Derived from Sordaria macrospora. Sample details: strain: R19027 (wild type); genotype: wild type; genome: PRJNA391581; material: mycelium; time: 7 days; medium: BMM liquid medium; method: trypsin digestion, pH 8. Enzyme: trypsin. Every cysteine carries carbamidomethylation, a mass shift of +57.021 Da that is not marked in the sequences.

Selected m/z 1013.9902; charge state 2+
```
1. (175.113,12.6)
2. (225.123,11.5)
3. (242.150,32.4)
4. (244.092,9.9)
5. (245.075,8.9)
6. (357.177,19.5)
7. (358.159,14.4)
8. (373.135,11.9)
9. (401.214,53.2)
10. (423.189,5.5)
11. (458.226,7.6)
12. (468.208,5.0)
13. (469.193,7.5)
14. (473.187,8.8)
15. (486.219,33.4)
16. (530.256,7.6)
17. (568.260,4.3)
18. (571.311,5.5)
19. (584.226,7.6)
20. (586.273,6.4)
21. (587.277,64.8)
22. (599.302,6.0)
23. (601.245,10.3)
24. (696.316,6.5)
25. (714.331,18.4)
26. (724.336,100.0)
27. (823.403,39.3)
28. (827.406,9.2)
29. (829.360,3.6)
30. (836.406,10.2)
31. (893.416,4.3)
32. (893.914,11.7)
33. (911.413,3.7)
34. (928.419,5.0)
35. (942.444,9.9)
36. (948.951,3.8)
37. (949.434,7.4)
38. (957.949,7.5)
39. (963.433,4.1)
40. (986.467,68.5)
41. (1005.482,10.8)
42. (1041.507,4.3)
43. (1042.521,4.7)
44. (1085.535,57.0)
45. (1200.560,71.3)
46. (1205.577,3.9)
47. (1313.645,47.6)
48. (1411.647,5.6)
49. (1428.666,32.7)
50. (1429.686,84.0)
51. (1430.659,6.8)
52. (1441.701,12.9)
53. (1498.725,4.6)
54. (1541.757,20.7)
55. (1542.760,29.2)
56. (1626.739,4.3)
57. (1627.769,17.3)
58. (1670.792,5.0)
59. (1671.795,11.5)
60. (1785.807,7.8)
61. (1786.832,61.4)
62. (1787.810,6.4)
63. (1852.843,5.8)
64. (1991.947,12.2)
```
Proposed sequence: IQDELDLDVYVHGEPER
Confidence in the match: confident, 99%
PTMs: none; Elemental formula: C88H135N23O32; Precursor error: +0.7 ppm; Share of listed intensity explained: 71%; Bonds covered: 14 of 16; From protein: 5-methyltetrahydropteroyltriglutamate--homocysteine S-methyltransferase (SMACR_05345, A0A8S8ZWH3); Protein positions: 481-497; Protein's organism: Sordaria macrospora; Observed mass: 2025.966 Da; Residues the ladder does not order: I1-Q2, P15-E16
Fragment assignments:
225.12	b2-NH3
242.15	b2
244.09	int(QD)
245.08	int(DE)
357.18	b3
358.16	int(DEL)
373.14	int(QDE)
401.21	y3
458.23	a4
468.21	b4-H2O
469.19	b4-NH3
473.19	int(DELD)
486.22	b4
530.26	y4
571.31	a5
587.28	y5
599.30	b5
696.32	b6-H2O
714.33	b6
724.34	y6
823.40	y7
827.41	b7
893.42	y15^2
942.44	b8
986.47	y8
1005.48	precursor-NH3^2
1041.51	b9
1085.54	y9
1200.56	y10
1313.65	y11
1411.65	y12-NH3
1428.67	y12
1541.76	y13
1542.76	y13 isotope
1670.79	y14
1852.84	b16